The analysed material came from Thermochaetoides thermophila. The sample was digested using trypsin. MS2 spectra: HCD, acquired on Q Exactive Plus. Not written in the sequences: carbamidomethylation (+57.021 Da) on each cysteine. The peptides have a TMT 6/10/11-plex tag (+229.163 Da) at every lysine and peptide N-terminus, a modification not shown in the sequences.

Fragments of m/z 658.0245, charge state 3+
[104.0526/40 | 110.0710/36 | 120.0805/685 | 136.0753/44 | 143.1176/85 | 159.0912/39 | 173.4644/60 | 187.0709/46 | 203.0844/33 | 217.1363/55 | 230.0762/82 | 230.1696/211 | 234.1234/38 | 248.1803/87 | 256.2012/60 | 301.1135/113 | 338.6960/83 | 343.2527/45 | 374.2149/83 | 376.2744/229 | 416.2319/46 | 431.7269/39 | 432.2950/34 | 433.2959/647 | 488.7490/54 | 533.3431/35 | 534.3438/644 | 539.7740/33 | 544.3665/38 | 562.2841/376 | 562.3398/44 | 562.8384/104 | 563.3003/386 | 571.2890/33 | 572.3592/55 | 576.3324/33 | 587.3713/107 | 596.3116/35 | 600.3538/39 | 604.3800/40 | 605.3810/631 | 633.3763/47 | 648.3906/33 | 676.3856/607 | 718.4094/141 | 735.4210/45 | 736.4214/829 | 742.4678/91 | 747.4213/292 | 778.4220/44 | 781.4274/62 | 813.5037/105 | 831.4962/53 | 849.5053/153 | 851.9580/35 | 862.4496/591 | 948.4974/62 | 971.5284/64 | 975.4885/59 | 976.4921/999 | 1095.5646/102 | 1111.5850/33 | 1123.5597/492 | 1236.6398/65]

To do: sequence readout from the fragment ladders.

Converting the precursor at m/z 658.0245 (3+) to neutral mass gives 1971.052 Da.

y series from the C-terminal end, starting value H2O + H+ (19.018):
y1 376.2744: +357.2566 = K(+229.16)
y2 433.2959: +57.0215 = G
y3 534.3438: +101.0479 = T
y4 605.3810: +71.0372 = A
y5 736.4214: +131.0404 = M
y6 849.5053: +113.0839 = L/I
From the final y ion to the full peptide (MH+): 1122.55 = a gap of unknown composition

Stepping through the b ions from the N-terminus, beginning from a proton (1.007):
b(n) 416.2319: +415.2246 = tentatively W, or A + D, or E + G, after taking off the terminal +229.16, order unknown
b(n) 563.3003: +147.0684 = F
b(n) 676.3856: +113.0853 = L/I
b(n) 747.4213: +71.0357 = A
b(n) 862.4496: +115.0283 = D
b(n) 976.4921: +114.0425 = N
b(n) 1123.5597: +147.0676 = F
b(n) 1236.6398: +113.0801 = L/I

Combined: <415.2246>FLADNFLMATGK. These steps give only the mass of each gap. Leu and Ile weigh the same, so both are written L.

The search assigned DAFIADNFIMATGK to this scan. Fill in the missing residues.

415.2246: (tmt)-DA, 415.227 by calculation
Its calculated mass is 1971.054 Da, and the precursor gives 1971.052.

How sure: 99%
Fragment annotation: 104.05 = imm. M; 120.08 = imm. F; 187.07 = int. AD; 203.08 = int. MA; 230.08 = int. DN; 230.17 = tag ion; 301.11 = int. ADN; 376.27 = y1; 416.23 = b2; 433.30 = y2; 534.34 = y3; 563.30 = b3; 587.37 = y4-H2O; 605.38 = y4; 648.39 = a4; 676.39 = b4; 718.41 = y5-H2O; 736.42 = y5; 747.42 = b5; 831.50 = y6-H2O; 849.51 = y6; 862.45 = b6; 948.50 = a7; 976.49 = b7; 1095.56 = a8; 1123.56 = b8; 1236.64 = b9